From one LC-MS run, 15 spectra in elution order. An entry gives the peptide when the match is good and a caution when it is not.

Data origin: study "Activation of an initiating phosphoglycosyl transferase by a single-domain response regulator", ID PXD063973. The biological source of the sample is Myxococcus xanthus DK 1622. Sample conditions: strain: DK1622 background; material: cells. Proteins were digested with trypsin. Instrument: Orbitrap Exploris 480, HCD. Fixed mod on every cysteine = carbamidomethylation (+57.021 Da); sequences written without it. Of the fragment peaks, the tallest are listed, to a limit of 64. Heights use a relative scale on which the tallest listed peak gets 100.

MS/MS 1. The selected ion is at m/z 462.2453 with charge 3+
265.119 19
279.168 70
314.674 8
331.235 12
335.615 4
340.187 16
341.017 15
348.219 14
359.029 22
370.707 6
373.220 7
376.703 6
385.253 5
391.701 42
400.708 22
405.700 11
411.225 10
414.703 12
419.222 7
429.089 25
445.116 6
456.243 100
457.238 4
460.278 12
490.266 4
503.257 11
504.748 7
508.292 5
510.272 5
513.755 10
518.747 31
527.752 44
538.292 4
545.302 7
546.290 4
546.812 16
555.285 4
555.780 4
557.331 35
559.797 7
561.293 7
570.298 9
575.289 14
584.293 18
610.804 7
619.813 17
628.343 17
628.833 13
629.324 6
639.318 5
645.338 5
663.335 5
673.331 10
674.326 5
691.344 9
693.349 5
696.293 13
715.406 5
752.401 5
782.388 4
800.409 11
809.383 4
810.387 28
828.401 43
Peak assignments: 331.235 is y3 +IAK; 460.278 is y4 +E; 557.331 is y5 +P; 279.168 is y5^2; 490.266 is y8^2 +REH; 546.812 is y9^2 +L; 628.343 is y10^2 +Y; 691.344 is b5; 828.401 is b6 +H; 414.703 is b6^2; 527.752 is b8^2 +PE; 584.293 is b9^2 +I; 619.813 is b10^2 +A; 673.331 is b5-H2O; 810.387 is b6-H2O; 405.700 is b6-H2O^2; 518.747 is b8-H2O^2; 575.289 is b9-H2O^2; 610.804 is b10-H2O^2; 265.119 is a2; 800.409 is a6; 456.243 is precursor-H2O^3; 340.187 is PEI internal; 411.225 is PEIA internal
Proposed peptide: EYLREHPEIAK
Match confidence: 99%
PTMs: none | Elemental formula: C62H97N17O19 | Explained intensity: 62%

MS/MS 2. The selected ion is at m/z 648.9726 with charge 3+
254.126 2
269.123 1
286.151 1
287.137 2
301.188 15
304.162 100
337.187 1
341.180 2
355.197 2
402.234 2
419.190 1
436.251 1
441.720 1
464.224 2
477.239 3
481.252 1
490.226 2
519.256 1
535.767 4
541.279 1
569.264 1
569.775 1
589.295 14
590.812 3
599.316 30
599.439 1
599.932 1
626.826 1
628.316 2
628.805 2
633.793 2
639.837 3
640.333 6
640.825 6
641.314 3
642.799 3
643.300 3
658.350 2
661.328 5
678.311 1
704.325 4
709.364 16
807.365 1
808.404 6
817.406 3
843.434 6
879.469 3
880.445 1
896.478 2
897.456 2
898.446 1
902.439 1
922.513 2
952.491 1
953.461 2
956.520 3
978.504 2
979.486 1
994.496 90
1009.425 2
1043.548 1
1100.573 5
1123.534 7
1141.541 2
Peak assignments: 519.256 is y4; 661.328 is y6 +AA; 808.404 is y7 +F; 569.775 is y10^2 +SDK; 807.365 is b7; 1009.425 is b9 +SD; 569.264 is b10^2 +K; 642.799 is b11^2 +F; 678.311 is b12^2 +A; 286.151 is y2-NH3; 287.137 is y5-NH3^2; 633.793 is b11-H2O^2; 643.300 is precursor-NH3^3
Proposed peptide: YGVSREDSDKFAAESQR
Match confidence: 90%
PTMs: none | Elemental formula: C81H125N25O31 | Explained intensity: 8%

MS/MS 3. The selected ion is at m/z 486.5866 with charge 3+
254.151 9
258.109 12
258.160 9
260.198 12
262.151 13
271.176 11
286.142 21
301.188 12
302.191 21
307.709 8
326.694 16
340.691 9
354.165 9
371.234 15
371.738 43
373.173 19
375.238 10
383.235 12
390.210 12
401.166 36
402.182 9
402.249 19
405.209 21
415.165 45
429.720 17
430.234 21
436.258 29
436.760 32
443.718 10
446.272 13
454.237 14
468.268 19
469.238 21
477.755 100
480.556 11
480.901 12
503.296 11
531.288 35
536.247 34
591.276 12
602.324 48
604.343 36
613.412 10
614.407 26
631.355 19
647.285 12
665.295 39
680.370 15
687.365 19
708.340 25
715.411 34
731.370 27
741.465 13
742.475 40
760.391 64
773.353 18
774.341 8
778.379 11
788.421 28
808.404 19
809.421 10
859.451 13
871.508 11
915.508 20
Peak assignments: 405.209 is y3 +TER; 536.247 is y4 +M; 665.295 is y5 +E; 778.379 is y6 +L; 680.370 is b6; 340.691 is b6^2; 647.285 is y5-H2O; 859.451 is y7-H2O; 480.901 is precursor-NH3^3
Proposed peptide: VKHSEVLEMTER
Match confidence: 90%
PTMs: none | Elemental formula: C61H104N18O21S | Explained intensity: 12%

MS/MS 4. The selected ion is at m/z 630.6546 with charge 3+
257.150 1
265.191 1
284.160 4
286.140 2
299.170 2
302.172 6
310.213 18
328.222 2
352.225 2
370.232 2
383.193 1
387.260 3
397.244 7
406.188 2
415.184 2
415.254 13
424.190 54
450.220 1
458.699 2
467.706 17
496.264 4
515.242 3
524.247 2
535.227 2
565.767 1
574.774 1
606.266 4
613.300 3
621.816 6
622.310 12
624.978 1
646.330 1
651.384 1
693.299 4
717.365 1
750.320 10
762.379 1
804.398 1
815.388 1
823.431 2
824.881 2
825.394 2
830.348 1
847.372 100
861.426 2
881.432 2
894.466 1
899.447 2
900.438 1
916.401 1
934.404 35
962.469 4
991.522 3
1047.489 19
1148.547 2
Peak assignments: 651.384 is y5; 823.431 is y7 +GD; 894.466 is y8 +A; 991.522 is y9 +P; 496.264 is y9^2; 881.432 is y16^2; 762.379 is b7; 450.220 is b8^2 +H; 624.978 is precursor-NH3^3
Proposed peptide: KINDAYGHPAGDYVLTR
Match confidence: 90%
PTMs: none | Elemental formula: C84H128N24O26 | Explained intensity: 4%

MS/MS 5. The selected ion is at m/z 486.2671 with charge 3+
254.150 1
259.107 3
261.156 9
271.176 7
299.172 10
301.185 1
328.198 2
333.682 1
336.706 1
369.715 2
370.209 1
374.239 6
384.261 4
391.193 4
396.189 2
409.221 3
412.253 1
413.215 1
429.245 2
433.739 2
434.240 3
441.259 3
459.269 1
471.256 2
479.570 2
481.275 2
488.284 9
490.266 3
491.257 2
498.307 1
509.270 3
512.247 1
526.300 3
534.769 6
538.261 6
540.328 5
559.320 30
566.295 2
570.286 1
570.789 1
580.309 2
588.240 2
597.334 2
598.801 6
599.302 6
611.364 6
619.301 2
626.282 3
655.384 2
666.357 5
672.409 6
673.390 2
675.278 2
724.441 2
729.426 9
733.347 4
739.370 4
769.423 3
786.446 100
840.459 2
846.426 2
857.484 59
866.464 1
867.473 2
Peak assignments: 391.193 is y3 +SER; 490.266 is y4 +V; 619.301 is y5 +E; 733.347 is y6 +N; 846.426 is y7 +L; 441.259 is b4; 540.328 is b5 +V; 611.364 is b6 +A; 724.441 is b7 +L
Proposed peptide: RLGNVALNEVSER
Match confidence: 90%
PTMs: none | Elemental formula: C60H105N21O21 | Explained intensity: 8%
Probably co-isolated: IAGGIANIGGK, charge 2, m/z 485.79; its peaks: 261.156 is y3; 299.172 is b4; 374.239 is y4; 412.253 is b5; 488.284 is y5; 559.320 is y6; 597.334 is b7; 729.426 is y8; 786.446 is y9; 857.484 is y10

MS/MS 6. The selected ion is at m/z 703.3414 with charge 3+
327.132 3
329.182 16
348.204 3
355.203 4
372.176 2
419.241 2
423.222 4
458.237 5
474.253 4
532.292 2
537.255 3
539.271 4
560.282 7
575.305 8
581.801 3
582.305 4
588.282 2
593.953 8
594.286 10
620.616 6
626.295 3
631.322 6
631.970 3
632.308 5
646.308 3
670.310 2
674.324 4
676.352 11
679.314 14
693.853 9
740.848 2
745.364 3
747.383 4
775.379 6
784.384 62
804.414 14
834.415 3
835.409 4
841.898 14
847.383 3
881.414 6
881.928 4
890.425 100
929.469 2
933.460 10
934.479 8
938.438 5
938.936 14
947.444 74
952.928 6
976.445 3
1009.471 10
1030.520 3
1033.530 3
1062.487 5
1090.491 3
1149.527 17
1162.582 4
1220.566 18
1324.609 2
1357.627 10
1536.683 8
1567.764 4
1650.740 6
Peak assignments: 474.253 is y4; 575.305 is y5 +T; 676.352 is y6 +T; 747.383 is y7 +A; 804.414 is y8 +G; 933.460 is y9 +E; 1062.487 is y10 +E; 1149.527 is y11 +S; 1220.566 is y12 +A; 1357.627 is y13 +H; 679.314 is y13^2; 1567.764 is y15 +PL; 784.384 is y15^2; 841.898 is y16^2 +D; 890.425 is y17^2 +P; 593.953 is y17^3; 947.444 is y18^2 +N; 631.970 is y18^3; 329.182 is b3 +TLN; 588.282 is b11^2; 670.310 is y13-H2O^2; 775.379 is y15-H2O^2; 881.414 is y17-H2O^2; 938.438 is y18-H2O^2; 938.936 is y18-NH3^2; 327.132 is NPD internal; 348.204 is PLH internal; 419.241 is PLHA internal; 423.222 is PDPL internal; 560.282 is PDPLH internal; 631.322 is PDPLHA internal; 594.286 is y17^3+i; 632.308 is y18^3+i
Proposed peptide: TLNPDPLHASEEGATTTEPK
Match confidence: 99%
PTMs: none | Elemental formula: C89H142N24O35 | Explained intensity: 79%

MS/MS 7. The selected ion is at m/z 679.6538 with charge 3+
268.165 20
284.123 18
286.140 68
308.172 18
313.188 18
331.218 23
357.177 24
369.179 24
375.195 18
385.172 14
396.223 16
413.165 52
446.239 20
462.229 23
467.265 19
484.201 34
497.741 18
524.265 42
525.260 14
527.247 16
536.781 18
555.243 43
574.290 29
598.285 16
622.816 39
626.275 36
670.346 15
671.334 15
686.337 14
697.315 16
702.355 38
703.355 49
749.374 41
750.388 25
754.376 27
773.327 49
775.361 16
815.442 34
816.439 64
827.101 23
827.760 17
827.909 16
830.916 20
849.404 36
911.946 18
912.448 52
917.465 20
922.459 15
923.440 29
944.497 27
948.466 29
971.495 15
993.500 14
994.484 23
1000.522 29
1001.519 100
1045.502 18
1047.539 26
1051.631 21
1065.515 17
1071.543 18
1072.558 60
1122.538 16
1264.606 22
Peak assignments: 773.327 is y8; 396.223 is b5; 467.265 is b6 +A; 754.376 is b9 +SAE; 922.459 is b11 +PA; 993.500 is b12 +A; 1122.538 is b13 +E; 1264.606 is b15 +AA
Proposed peptide: GAAPVASAEPAAEAAPEGEAAAE
Match confidence: 90%
PTMs: none | Elemental formula: C85H133N23O35 | Explained intensity: 10%

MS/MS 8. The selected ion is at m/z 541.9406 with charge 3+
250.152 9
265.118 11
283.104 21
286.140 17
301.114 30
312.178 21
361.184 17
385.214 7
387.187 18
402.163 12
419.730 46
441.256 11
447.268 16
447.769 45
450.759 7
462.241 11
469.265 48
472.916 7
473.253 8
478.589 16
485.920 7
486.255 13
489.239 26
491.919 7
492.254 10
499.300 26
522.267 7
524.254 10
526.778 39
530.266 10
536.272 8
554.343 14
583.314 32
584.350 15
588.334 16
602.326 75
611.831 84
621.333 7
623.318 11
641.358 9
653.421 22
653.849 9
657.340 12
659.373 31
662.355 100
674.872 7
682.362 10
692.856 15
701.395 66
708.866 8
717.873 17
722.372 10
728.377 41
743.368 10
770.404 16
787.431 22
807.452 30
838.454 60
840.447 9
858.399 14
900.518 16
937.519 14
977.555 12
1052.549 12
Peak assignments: 361.184 is y3 +GER; 489.239 is y4 +Q; 602.326 is y5 +L; 701.395 is y6 +V; 838.454 is y7 +H; 419.730 is y7^2; 937.519 is y8 +V; 469.265 is y8^2; 1052.549 is y9 +D; 526.778 is y9^2; 611.831 is y11^2 +GL; 662.355 is y12^2 +T; 301.114 is b3 +DGQ; 402.163 is b4 +T; 717.873 is y13-NH3^2; 283.104 is b3-H2O; 623.318 is b12-H2O^2; 286.140 is GLD internal; 387.187 is TGLD internal
Proposed peptide: DGQTGLDVHVLQGER
Match confidence: 99%
PTMs: none | Elemental formula: C67H110N22O25 | Explained intensity: 52%

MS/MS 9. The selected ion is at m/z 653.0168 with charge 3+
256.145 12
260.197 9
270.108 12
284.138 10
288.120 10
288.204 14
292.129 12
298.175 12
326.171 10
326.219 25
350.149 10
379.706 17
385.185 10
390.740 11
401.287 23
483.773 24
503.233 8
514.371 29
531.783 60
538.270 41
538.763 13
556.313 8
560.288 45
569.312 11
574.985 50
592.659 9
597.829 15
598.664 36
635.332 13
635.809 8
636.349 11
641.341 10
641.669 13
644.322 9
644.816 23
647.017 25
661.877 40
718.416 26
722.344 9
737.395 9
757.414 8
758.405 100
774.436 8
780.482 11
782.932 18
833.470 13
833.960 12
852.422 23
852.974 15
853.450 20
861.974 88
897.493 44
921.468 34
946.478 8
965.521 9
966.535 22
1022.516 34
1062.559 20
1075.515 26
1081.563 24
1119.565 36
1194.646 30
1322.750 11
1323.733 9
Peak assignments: 288.204 is y2 +LR; 401.287 is y3 +I; 514.371 is y4 +L; 326.219 is y5^2 +H; 780.482 is y6 +E; 390.740 is y6^2; 966.535 is y8 +GE; 483.773 is y8^2; 1081.563 is y9 +D; 1194.646 is y10 +L; 597.829 is y10^2; 1322.750 is y11 +K; 661.877 is y11^2; 718.416 is y12^2 +I; 782.932 is y13^2 +E; 833.470 is y14^2 +T; 861.974 is y15^2 +G; 574.985 is y15^3; 897.493 is y16^2 +A; 598.664 is y16^3; 292.129 is b3 +YAG; 722.344 is b13^2; 774.436 is y13-NH3^2; 852.974 is y15-H2O^2; 853.450 is y15-NH3^2; 644.816 is b12-H2O^2; 647.017 is precursor-H2O^3; 270.108 is GTE-H2O internal; 288.120 is GTE internal
Proposed peptide: YAGTEIKLDGEEHLILR
Match confidence: 99%
PTMs: none | Elemental formula: C87H141N23O28 | Explained intensity: 50%

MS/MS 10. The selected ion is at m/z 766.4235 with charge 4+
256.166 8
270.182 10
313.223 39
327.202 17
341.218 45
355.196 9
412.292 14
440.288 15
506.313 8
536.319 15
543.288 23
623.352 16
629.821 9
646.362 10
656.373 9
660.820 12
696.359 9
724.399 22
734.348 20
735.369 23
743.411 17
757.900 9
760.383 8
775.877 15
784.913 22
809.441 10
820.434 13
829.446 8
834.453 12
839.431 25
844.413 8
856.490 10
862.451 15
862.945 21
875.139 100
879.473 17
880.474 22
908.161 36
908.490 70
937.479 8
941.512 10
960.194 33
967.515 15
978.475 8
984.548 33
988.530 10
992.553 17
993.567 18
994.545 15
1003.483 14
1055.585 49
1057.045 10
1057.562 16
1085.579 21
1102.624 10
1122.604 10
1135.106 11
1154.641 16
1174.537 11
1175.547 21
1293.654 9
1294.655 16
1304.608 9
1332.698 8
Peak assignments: 543.288 is y5; 656.373 is y6 +L; 743.411 is y7 +S; 856.490 is y8 +L; 984.548 is y10 +GA; 1055.585 is y11 +A; 1154.641 is y12 +V; 646.362 is y13^2 +H; 988.530 is y21^2; 1085.579 is y23^2 +GH; 1135.106 is y24^2 +V; 875.139 is y28^3; 908.161 is y29^3 +V; 960.194 is y31^3 +GV; 341.218 is b4; 440.288 is b5 +V; 967.515 is y10-NH3; 313.223 is a4; 412.292 is a5; 256.166 is GVV internal; 270.182 is LGV internal; 327.202 is AVVG internal; 355.196 is VPSA internal; 908.490 is y29^3+i
Proposed peptide: ALGVVPSAVVGHSVGEVAAAHVAGALSLPEAAR
Match confidence: 90%
PTMs: none | Elemental formula: C135H224N40O41 | Explained intensity: 53%
Probably co-isolated: AILAHPEFIEGDYDTSFLTR, charge 3, m/z 765.71; its peaks: 536.319 is y4; 623.352 is y5; 724.399 is y6; 839.431 is y7; 879.473 is b8; 992.553 is b9; 1174.537 is y10; 1293.654 is b12

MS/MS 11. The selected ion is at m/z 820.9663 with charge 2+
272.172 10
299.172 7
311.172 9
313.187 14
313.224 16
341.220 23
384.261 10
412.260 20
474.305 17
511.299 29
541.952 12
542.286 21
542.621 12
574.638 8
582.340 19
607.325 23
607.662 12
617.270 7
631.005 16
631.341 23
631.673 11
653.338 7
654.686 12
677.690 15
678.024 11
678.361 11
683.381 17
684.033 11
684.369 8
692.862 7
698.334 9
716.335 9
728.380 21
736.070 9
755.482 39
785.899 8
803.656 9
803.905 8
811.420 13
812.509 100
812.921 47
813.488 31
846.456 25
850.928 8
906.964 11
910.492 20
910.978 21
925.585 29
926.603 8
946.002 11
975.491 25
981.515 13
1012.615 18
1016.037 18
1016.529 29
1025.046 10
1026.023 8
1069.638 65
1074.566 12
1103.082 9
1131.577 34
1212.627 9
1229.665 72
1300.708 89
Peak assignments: 474.305 is y4; 755.482 is y7 +PAL; 812.509 is y8 +G; 925.585 is y9 +I; 1012.615 is y10 +S; 1069.638 is y11 +G; 1229.665 is y12 +C; 1300.708 is y13 +A; 341.220 is b4; 412.260 is b5 +A; 716.335 is b8 +CGS; 1212.627 is y12-NH3; 698.334 is b8-H2O; 811.420 is b9-H2O; 313.224 is a4; 384.261 is a5
Proposed peptide: AGLVACGSIGPALSVLR
Match confidence: 90%
PTMs: only the fixed ones | Elemental formula: C71H125N21O21S | Explained intensity: 42%

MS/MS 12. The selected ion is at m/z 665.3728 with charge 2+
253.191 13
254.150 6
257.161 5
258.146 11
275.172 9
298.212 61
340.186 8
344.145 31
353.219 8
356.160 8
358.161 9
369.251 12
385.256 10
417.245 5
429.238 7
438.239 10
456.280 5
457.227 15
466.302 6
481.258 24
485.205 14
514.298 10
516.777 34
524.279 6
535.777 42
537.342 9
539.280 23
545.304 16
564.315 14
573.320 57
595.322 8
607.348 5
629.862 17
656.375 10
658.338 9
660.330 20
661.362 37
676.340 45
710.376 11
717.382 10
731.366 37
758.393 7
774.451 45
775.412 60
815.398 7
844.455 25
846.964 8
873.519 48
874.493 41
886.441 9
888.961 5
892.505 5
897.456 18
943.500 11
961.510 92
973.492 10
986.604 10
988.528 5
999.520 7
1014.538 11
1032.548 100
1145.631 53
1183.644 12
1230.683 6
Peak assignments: 385.256 is y3 +PLR; 514.298 is y4 +E; 661.362 is y5 +F; 774.451 is y6 +I; 873.519 is y7 +V; 986.604 is y8 +I; 1230.683 is y10 +DE; 344.145 is b3 +VDE; 457.227 is b4 +I; 656.375 is precursor-H2O^2
Proposed peptide: VDEIVIFEPLR
Match confidence: 99%
PTMs: none | Elemental formula: C62H100N14O18 | Explained intensity: 17%

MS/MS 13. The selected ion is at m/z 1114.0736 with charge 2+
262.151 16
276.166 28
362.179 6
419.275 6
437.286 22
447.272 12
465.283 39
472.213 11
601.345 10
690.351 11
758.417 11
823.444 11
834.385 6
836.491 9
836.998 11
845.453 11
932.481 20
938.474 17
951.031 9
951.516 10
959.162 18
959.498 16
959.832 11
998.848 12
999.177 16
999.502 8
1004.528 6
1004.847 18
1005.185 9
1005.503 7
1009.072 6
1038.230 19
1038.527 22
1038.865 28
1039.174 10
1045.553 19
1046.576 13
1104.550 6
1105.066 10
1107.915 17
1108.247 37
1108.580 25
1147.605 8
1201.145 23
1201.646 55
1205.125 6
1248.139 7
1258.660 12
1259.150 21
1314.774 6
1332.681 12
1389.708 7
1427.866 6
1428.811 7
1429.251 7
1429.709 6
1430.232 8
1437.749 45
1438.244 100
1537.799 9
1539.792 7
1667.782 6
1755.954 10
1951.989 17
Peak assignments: 276.166 is y2 +TR; 690.351 is y6; 1755.954 is y16; 472.213 is b4; 1537.799 is b14; 1951.989 is b18; 999.502 is y9-H2O; 1105.066 is precursor-H2O^2
Proposed peptide: AREDLPLVMGQVLDEGLDTR
Match confidence: 60%

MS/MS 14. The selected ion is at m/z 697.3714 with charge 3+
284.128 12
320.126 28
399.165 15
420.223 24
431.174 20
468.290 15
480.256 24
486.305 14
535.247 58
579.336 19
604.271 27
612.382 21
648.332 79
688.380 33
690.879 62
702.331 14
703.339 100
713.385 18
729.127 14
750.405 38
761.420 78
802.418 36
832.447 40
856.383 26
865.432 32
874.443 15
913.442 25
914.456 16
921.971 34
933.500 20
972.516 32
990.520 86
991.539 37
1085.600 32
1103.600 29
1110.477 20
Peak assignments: 420.223 is y4; 535.247 is y5 +D; 648.332 is y6 +I; 761.420 is y7 +L; 832.447 is y8 +A; 933.500 is y9 +T; 990.520 is y10 +G; 1103.600 is y11 +I; 431.174 is b4; 972.516 is y10-H2O; 1085.600 is y11-H2O; 284.128 is b3-H2O
Proposed peptide: ATEEAGTLTIIGTALIDTGSR
Match confidence: 90%
PTMs: none | Elemental formula: C88H152N24O34 | Explained intensity: 43%

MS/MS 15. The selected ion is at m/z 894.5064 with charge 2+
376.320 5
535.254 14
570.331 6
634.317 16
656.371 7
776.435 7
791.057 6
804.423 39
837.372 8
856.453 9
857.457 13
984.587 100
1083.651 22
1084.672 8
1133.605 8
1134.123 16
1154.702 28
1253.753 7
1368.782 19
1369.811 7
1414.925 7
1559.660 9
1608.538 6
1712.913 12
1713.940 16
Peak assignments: 984.587 is y8; 1083.651 is y9 +V; 1154.702 is y10 +A; 1253.753 is y11 +V; 1368.782 is y12 +D; 535.254 is b5; 634.317 is b6 +V; 804.423 is b8 +AV
Proposed peptide: SFGKDVAVPPILEFLR
Match confidence: 90%
PTMs: none | Elemental formula: C85H134N20O22 | Explained intensity: 62%